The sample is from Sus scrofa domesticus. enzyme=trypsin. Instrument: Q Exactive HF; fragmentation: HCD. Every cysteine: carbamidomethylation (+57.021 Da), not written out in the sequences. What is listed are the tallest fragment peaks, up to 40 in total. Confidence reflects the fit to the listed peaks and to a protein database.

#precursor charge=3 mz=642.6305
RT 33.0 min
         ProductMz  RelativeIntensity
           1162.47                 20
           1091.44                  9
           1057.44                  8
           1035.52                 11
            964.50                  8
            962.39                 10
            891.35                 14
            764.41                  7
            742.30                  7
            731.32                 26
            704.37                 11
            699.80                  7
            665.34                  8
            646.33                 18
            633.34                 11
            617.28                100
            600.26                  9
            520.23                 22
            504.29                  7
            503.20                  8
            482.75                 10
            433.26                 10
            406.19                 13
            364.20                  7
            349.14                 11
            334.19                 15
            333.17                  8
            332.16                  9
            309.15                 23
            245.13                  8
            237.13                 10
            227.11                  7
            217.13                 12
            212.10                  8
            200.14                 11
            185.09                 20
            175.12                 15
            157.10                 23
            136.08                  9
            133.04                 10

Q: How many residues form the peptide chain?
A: Residue count: 17.

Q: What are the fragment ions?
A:
y1 +R: 175.12
y3 +AC: 406.19
y4 +N: 520.23
y5 +P: 617.28
y5²⁺: 309.15
y6 +N: 731.32
y7 +C: 891.35
y8 +A: 962.39
y9 +E: 1091.44
y10 +A: 1162.47
y12²⁺ +HV: 699.80
b2 +SP: 185.09
b3 +F: 332.16
b6 +PVH: 665.34
b6²⁺: 333.17
b7 +V: 764.41
b9²⁺ +AE: 482.75
b10 +A: 1035.52
y4-NH3: 503.20
y5-NH3: 600.26
a2: 157.10
int NP: 212.10
int PF-CO: 217.13
int VH: 237.13
int PF: 245.13
int PVH: 334.19
int PVHV: 433.26
int PVHVA: 504.29
int PVHVAE: 633.34
immonium C(cam): 133.04

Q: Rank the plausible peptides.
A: SPFPVHVAEACNPNACR - 99%

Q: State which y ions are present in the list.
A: y1, y3, y4, y5, y6, y7, y8, y9, y10 and y12.

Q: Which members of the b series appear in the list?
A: b2, b3, b6, b7, b9 and b10.

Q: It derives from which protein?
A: Filamin-C isoform b (A0A480U5F8), residues 463 to 479 (shared; other genes: 7).

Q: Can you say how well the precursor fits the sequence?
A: m/z (calc) = 642.6297; error = +1.3 ppm.